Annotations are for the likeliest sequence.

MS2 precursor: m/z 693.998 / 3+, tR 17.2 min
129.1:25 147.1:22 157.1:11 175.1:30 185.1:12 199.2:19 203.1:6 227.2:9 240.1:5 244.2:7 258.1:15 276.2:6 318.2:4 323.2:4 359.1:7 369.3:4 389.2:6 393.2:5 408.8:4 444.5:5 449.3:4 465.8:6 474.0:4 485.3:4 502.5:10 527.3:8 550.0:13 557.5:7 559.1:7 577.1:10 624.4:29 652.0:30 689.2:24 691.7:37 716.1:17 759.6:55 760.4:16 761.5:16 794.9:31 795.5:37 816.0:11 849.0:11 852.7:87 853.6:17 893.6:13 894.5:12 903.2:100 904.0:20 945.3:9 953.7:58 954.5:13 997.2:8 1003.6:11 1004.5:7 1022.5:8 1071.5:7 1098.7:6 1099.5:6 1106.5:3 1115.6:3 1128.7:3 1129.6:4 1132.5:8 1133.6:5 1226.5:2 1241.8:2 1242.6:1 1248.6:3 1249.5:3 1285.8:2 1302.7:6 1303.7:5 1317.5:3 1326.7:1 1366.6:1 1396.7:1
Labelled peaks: y3 +LTR at 389.2, y8 at 1003.6, y8++ at 502.5, y9 +E at 1132.5, y11 +GL at 1302.7, y11++ at 652.0, y12++ +Q at 716.1, y13++ +S at 759.6, y14++ +A at 794.9, y15++ +D at 852.7, y18++ +STT at 997.2, y4-H2O at 485.3, y9-NH3 at 1115.6, b4-H2O at 359.1, b10-H2O++ at 465.8, a2 at 147.1, b2-H2O or y1-H2O at 157.1, y1 or b2 at 175.1, b3-H2O or y2-H2O at 258.1, y16++ or b17++ at 903.2, y17++ or b18++ at 953.7, y8 M+1 at 1004.5, y9 M+1 at 1133.6, y11 M+1 at 1303.7
Likeliest peptide: SSTTDASQGLEDKEQNLTR
Certainty: 0.99
Alternative assignments: nothing close
PTMs: none; Elemental formula: C82H138N26O37; Calculated monoisotopic mass: 2078.9716 Da; Share of listed intensity explained: 53%; Backbone bonds with an ion: 9 of 18; Protein match: Zinc finger, C3H1-type containing (Zfc3h1, B2RT41); Location: 335-353; Organism: Mus musculus; Observed mass: 2078.972 Da; Residues whose order the peaks leave open: S2-T4, G9-L10, D12-N16, L17-R19

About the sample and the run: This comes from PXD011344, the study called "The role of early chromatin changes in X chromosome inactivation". This one is from Mus musculus. Experimental condition: strain: TX1072 female embryonic stem cell line or derived clone; material: embryonic stem cell nuclear extract; extract: anti-FLAG immunoprecipitation, on-bead digest. Proteins were cut into peptides with trypsin. The peptide ions were fragmented by HCD; the mass spectrometer was Orbitrap Fusion. Fragment tolerance: 0.5 m/z.